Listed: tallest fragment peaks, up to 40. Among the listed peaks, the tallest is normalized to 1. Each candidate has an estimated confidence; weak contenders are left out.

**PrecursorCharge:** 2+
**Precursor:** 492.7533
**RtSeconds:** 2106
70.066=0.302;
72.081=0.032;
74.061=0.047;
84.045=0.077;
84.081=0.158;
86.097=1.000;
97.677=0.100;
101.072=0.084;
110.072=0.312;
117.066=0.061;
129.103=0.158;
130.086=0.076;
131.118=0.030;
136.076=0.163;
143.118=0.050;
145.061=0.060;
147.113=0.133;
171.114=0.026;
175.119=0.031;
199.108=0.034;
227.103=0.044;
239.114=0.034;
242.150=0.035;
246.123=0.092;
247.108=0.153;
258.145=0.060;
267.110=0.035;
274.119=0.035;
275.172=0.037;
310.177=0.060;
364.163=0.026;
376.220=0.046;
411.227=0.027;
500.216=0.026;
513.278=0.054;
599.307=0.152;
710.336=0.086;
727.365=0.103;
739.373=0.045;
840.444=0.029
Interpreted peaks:
imm(T)	74.061
imm(Q-NH3)	84.045
imm(K-NH3)	84.081
imm(L/I)	86.097
imm(Q)	101.072
a_2	117.066
y_1-H2O	129.103
y_1-NH3	130.086
imm(Y)	136.076
int. GL-CO	143.118
b_2	145.061
y_1	147.113
int. GL	171.114
int. LQ	242.150
b_3	258.145
y_2	310.177
y_3	411.227
y_5	599.307
y_6-NH3	710.336
y_6	727.365
y_7	840.444
Likeliest peptide: SGLQSTTYK
P(correct): 0.99
PTMs: none
Formula: C42H69N11O16
Precursor mass error: -0.3 ppm
Bond coverage: 6 of 8
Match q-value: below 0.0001
Taxon: Leishmania tarentolae
Measured neutral mass: 983.492 Da
Order not shown by the fragments: S1-G2, S5-T6

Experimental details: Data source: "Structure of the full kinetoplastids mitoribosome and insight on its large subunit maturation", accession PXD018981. The study's record names Leishmania tarentolae and Trypanosoma cruzi cruzi. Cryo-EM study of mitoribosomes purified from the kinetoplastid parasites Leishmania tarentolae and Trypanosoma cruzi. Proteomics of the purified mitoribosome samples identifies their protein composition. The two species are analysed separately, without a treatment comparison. Protease: trypsin. Peptides were fragmented with HCD and the spectra were recorded on Q Exactive.